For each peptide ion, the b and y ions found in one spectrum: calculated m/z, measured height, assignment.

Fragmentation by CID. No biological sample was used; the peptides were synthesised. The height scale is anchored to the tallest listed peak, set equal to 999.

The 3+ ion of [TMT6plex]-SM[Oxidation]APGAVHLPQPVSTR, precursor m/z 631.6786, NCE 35
363.199 10 y3
392.719 20 y7++
449.261 30 y8++
464.238 10 b2
498.760 679 b8++
517.791 100 y9++
535.275 20 b3
555.302 549 b9++
559.320 90 y5
567.325 20 y10++
602.844 20 y11++
603.829 20 b10++
667.858 30 b11++
679.881 10 y13++
687.378 20 y6
689.349 10 b5
760.386 80 b6
784.431 999 y7
859.455 270 b7
897.515 130 y8
996.513 20 b8
1034.574 40 y9
1109.598 20 b9

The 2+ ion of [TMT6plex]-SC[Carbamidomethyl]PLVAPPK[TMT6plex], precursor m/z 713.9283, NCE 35
317.202 70 b1
370.747 20 y5++
376.276 450 y1
473.328 170 y2
475.815 10 y7++
477.233 260 b2
570.381 999 y3
574.286 20 b3
641.418 569 y4
687.370 280 b4
740.487 70 y5
786.438 669 b5
853.571 20 y6
857.475 929 b6
950.624 260 y7
954.528 20 b7
1110.654 30 y8

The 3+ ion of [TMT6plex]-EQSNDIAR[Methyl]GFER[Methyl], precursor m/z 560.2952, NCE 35
189.135 70 y1
359.213 50 b1
382.214 20 y6++
438.756 999 y7++
465.246 10 y3
487.271 60 b2
496.270 20 y8++
522.267 130 y4
574.303 10 b3
579.309 30 b8++
596.807 10 y10++
660.836 60 y11++
681.354 70 b10++
688.346 70 b4
745.875 470 b11++
763.421 130 y6
803.373 549 b5
916.457 40 b6
987.494 30 b7

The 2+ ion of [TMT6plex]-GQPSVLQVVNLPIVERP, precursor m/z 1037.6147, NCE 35
401.214 22 y3
415.250 333 b2
500.283 44 y4
512.303 11 b3
599.335 166 b4
613.367 67 y5
698.403 366 b5
710.420 599 y6
811.488 333 b6
823.504 211 y7
830.493 22 y15++
937.547 422 y8
939.546 710 b7
980.083 733 b16++
1038.615 89 b8
1135.683 366 y10
1137.683 333 b9
1251.726 344 b10
1263.742 400 y11
1364.810 621 b11
1376.826 566 y12
1461.863 11 b12
1475.894 111 y13
1562.927 144 y14
1574.947 67 b13
1659.979 999 y15
1674.015 44 b14
1788.038 44 y16
1803.058 89 b15

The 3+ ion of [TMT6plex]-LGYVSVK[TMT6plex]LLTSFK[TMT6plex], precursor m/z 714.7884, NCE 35
343.254 130 b1
376.276 220 y1
400.276 80 b2
523.344 230 y2
563.339 200 b3
603.387 899 b7++
610.376 350 y3
647.929 250 y7++
659.929 999 b8++
662.407 230 b4
697.463 110 y8++
716.471 40 b9++
740.979 310 y9++
749.440 110 b5
766.994 400 b10++
790.513 260 y10++
810.510 180 b11++
824.508 350 y5
848.508 80 b6
872.045 100 y11++
884.045 70 b12++
900.555 799 y12++
937.592 230 y6
1205.766 10 b7
1294.850 40 y7
1318.850 10 b8
1431.934 20 b9
1480.950 20 y9

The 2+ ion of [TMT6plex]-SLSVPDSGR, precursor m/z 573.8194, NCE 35
175.119 50 y1
319.172 989 y3
430.286 80 b2
517.318 140 b3
531.252 100 y5
616.387 330 b4
630.321 30 y6
717.353 80 y7
828.466 999 b6
830.437 70 y8
915.498 20 b7
972.520 30 b8

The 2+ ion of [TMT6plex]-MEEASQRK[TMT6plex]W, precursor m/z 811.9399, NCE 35
361.211 330 b1
423.761 20 y4++
467.277 50 y5++
490.253 689 b2
502.796 350 y6++
531.266 130 b7++
562.355 619 y2
567.317 619 y7++
619.296 929 b3
631.838 170 y8++
690.333 270 b4
709.895 929 b8++
777.365 250 b5
846.515 180 y4
905.424 180 b6
933.547 340 y5
1004.584 999 y6
1061.525 410 b7
1133.626 639 y7
1262.669 460 y8

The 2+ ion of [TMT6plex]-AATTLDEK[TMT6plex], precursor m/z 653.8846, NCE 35
301.207 160 b1
372.244 140 b2
376.276 320 y1
468.266 20 y6++
473.292 150 b3
505.318 899 y2
574.340 220 b4
620.345 180 y3
687.424 90 b5
733.429 120 y4
802.451 999 b6
834.477 150 y5
931.493 190 b7
935.525 170 y6
1006.562 230 y7

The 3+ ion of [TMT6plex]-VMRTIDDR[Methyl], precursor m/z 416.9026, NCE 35
189.135 280 y1
266.640 10 y4++
304.162 420 y2
308.694 90 b3++
317.164 40 y5++
329.239 50 b1
359.218 50 b4++
395.214 999 y6++
460.279 50 b2
473.273 639 b6++
530.787 300 b7++
532.273 70 y4
616.380 10 b3
633.320 50 y5
789.421 20 y6

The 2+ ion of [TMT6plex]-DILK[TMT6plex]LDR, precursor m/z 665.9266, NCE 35
290.146 10 y2
345.197 170 b1
403.230 30 y3
437.290 20 y5++
458.281 70 b2
464.815 70 b4++
493.832 999 y6++
521.357 40 b5++
571.365 70 b3
578.871 869 b6++
760.488 50 y4
873.572 70 y5
928.623 60 b4
986.656 140 y6
1041.707 30 b5
1156.734 849 b6

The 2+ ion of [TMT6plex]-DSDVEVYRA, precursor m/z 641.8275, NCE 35
246.156 10 y2
345.197 120 b1
409.219 20 y3
432.229 30 b2
508.288 390 y4
547.256 999 b3
597.304 410 b8++
646.325 50 b4
736.399 909 y6
775.367 599 b5
851.426 50 y7
874.436 410 b6
938.458 230 y8
1037.499 100 b7

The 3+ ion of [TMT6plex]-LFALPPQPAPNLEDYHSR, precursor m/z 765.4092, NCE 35
343.254 220 b1
399.210 10 y3
490.323 500 b2
561.360 140 b3
562.273 90 y4
565.765 480 y9++
601.283 30 y10++
649.810 719 y11++
674.444 999 b4
677.300 60 y5
713.839 20 y12++
771.497 20 b5
806.343 60 y6
810.892 569 y14++
867.434 20 y15++
868.549 10 b6
919.427 30 y7
976.487 10 y17++
996.608 460 b7
1017.038 30 b16++
1033.470 30 y8
1060.554 30 b17++
1130.522 400 y9
1164.698 100 b9
1201.560 20 y10
1298.612 280 y11
1375.794 20 b11
1523.724 10 y13